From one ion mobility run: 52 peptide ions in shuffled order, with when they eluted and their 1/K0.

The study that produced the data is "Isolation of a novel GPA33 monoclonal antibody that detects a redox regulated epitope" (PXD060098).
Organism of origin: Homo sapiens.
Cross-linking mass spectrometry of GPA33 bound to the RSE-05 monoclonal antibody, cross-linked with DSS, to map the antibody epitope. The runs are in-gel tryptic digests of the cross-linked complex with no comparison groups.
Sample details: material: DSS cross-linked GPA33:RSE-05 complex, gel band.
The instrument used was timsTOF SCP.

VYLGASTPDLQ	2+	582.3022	44.9	0.900
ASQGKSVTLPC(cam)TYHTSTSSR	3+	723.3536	27.4	0.963
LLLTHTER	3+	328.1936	25.0	0.715
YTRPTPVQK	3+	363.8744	16.3	0.736
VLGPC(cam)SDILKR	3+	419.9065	37.0	0.747
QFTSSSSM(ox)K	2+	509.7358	13.2	0.830
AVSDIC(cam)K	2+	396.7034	17.0	0.738
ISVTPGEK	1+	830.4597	22.2	1.325
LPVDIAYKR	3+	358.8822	35.3	0.728
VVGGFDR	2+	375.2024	23.1	0.743
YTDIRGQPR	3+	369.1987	17.7	0.710
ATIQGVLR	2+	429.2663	33.7	0.785
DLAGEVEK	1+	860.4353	25.4	1.347
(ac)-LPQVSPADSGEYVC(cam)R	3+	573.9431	31.9	0.839
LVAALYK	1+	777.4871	33.7	1.344
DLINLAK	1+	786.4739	41.7	1.342
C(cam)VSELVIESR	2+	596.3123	38.0	0.886
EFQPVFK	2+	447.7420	39.2	0.804
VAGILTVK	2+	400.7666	37.1	0.748
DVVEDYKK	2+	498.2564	18.5	0.827
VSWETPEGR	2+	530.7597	30.9	0.845
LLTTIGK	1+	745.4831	30.8	1.325
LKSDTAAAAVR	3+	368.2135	17.8	0.742
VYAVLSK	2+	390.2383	29.2	0.749
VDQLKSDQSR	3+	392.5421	12.5	0.714
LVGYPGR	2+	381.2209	25.7	0.752
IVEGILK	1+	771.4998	35.4	1.329
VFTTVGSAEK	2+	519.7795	26.4	0.837
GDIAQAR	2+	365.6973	13.3	0.718
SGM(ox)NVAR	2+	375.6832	10.8	0.723
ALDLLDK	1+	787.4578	39.9	1.337
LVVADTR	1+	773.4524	22.5	1.313
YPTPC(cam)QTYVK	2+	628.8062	31.0	0.944
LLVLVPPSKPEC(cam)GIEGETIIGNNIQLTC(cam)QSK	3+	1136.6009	66.8	1.108
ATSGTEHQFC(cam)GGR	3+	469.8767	15.4	0.742
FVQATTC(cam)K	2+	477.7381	18.0	0.809
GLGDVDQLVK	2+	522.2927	43.7	0.872
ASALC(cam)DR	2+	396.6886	14.4	0.744
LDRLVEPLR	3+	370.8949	35.7	0.733
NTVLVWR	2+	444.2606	42.2	0.785
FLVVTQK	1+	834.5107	34.0	1.365
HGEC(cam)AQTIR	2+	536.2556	12.3	0.837
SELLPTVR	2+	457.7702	39.0	0.817
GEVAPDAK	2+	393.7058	13.0	0.740
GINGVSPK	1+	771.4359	18.9	1.332
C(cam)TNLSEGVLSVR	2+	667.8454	42.3	0.949
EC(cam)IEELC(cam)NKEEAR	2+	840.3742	27.5	1.066
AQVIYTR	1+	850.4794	22.7	1.347
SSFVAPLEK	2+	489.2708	38.1	0.808
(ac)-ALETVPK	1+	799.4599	36.2	1.328
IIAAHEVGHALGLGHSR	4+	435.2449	53.2	0.778
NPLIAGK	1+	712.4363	23.9	1.258